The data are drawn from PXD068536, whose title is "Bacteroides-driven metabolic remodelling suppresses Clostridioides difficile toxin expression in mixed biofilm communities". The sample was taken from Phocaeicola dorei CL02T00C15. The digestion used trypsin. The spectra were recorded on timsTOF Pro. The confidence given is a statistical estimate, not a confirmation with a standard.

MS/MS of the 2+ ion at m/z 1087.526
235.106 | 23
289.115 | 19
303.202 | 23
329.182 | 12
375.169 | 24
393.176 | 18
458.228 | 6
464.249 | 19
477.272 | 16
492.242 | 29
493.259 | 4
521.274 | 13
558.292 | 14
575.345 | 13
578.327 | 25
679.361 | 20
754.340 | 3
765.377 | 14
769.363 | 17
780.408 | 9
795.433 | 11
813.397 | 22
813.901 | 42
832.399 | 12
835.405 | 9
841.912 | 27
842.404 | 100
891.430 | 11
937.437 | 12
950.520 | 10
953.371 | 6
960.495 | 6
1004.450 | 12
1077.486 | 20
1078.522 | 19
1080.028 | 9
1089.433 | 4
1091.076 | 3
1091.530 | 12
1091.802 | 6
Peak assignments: b2 (235.11) | y3 (303.20) | b4-H2O (375.17) | b4 (393.18) | a5 (464.25) | y5 (477.27) | b5 (492.24) | y7 (679.36) | y8 (780.41) | y16 2+ (813.40) | y16 2+ 13C (813.90) | y17 2+ (841.91) | y18 2+ (891.43) | parent-H2O 2+ (1078.52)
Call: AYSAVGPSTSKDETTTTSSGVK - 0.90
Elemental formula: C90H148N24O38
Calculated monoisotopic mass: 2173.0386 Da
Backbone bonds with an ion: 8 of 21
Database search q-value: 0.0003
Stretches of unproven order: A1-Y2, S3-A4, P7-T14, G20-K22